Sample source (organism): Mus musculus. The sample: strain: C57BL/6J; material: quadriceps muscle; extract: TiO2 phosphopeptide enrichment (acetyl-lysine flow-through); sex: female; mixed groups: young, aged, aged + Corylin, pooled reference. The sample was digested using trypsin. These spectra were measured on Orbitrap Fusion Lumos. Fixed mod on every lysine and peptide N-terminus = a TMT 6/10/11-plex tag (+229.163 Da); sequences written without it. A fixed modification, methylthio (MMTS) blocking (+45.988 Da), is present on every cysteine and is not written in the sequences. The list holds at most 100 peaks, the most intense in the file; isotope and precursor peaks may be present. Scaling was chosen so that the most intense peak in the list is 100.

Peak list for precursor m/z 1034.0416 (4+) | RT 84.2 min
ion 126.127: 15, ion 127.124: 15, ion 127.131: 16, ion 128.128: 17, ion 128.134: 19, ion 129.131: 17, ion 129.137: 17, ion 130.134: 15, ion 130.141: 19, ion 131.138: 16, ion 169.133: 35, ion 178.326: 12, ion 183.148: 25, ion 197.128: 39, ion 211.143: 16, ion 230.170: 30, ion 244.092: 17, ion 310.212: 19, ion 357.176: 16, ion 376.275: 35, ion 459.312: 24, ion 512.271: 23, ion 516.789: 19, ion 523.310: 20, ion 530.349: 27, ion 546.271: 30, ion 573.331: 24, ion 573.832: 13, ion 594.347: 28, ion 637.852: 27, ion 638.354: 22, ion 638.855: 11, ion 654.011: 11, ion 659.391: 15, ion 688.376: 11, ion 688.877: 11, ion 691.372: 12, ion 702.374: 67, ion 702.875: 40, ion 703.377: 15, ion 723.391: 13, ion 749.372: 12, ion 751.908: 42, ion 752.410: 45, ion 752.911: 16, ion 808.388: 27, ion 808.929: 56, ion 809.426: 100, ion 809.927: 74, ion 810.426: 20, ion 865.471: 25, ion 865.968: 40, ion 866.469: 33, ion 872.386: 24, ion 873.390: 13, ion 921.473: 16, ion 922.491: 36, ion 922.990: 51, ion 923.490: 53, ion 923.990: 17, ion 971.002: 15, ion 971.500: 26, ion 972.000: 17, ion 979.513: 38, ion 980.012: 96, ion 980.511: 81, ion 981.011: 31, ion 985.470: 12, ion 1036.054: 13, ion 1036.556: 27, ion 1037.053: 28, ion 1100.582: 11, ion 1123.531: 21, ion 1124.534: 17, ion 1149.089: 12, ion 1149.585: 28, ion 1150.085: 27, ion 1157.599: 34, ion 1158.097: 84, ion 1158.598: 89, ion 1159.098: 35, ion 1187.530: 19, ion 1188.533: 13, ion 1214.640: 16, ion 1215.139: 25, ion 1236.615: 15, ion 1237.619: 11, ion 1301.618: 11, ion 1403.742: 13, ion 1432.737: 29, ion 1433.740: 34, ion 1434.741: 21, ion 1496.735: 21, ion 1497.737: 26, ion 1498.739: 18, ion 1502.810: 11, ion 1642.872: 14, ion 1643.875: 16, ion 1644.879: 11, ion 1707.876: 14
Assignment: SNDKELEEVNLNNIQDIPIPVLSDLCEAM[+15.9949]K
Match probability: 0.99
PTMs: oxidation on M29
Monoisotopic mass: 4132.1351 Da
Mass error: +0.5 ppm
Bond coverage: 20 of 29
Organism: Mus musculus
Peaks accounted for:
* 376.275 = y1
* 523.310 = y2
* 594.347 = y3
* 723.391 = y4
* 872.386 = y5
* 985.470 = y6
* 1187.530 = y8
* 1496.735 = y11
* 546.271 = b3
* 516.789 = b5²⁺
* 573.331 = b6²⁺
* 637.852 = b7²⁺
* 1403.742 = b8
* 702.374 = b8²⁺
* 1502.810 = b9
* 751.908 = b9²⁺
* 808.929 = b10²⁺
* 865.471 = b11²⁺
* 922.491 = b12²⁺
* 979.513 = b13²⁺
* 1036.054 = b14²⁺
* 1157.599 = b16²⁺
* 459.312 = y2-CH4SO
* 530.349 = y3-CH4SO
* 659.391 = y4-CH4SO
* 808.388 = y5-CH4SO
* 921.473 = y6-CH4SO
* 1123.531 = y8-CH4SO
* 1236.615 = y9-CH4SO
* 1432.737 = y11-CH4SO
* 1642.872 = y13-CH4SO
* 971.002 = b13-NH3²⁺
* 1149.089 = b16-NH3²⁺
* 310.212 = internal-IPV
* 357.176 = internal-IQD
* 512.271 = internal-PVLSD
* 230.170 = intact tag
* 126.127 = reporter ion
* 127.124 = reporter ion
* 127.131 = reporter ion
* 128.128 = reporter ion
* 128.134 = reporter ion
* 129.131 = reporter ion
* 129.137 = reporter ion
* 130.134 = reporter ion
* 130.141 = reporter ion
* 131.138 = reporter ion
* 573.832 = b6²⁺ 13C
* 638.354 = b7²⁺ 13C
* 638.855 = b7²⁺ 13C2
* 702.875 = b8²⁺ 13C
* 703.377 = b8²⁺ 13C2
* 752.410 = b9²⁺ 13C
* 752.911 = b9²⁺ 13C2
* 809.426 = b10²⁺ 13C
* 809.927 = b10²⁺ 13C2
* 810.426 = b10²⁺ 13C3
* 865.968 = b11²⁺ 13C
* 866.469 = b11²⁺ 13C2
* 873.390 = y5 13C
* 922.990 = b12²⁺ 13C
* 923.490 = b12²⁺ 13C2
* 923.990 = b12²⁺ 13C3
* 971.500 = b13-NH3²⁺ 13C
* 972.000 = b13-NH3²⁺ 13C2
* 1036.556 = b14²⁺ 13C
* 1037.053 = b14²⁺ 13C2
* 1124.534 = y8-CH4SO 13C
* 1149.585 = b16-NH3²⁺ 13C
* 1150.085 = b16-NH3²⁺ 13C2
* 1158.097 = b16²⁺ 13C
* 1158.598 = b16²⁺ 13C2
* 1159.098 = b16²⁺ 13C3
* 1188.533 = y8 13C
* 1237.619 = y9-CH4SO 13C
* 1433.740 = y11-CH4SO 13C
* 1434.741 = y11-CH4SO 13C2
* 1497.737 = y11 13C
* 1498.739 = y11 13C2
* 1643.875 = y13-CH4SO 13C
* 1644.879 = y13-CH4SO 13C2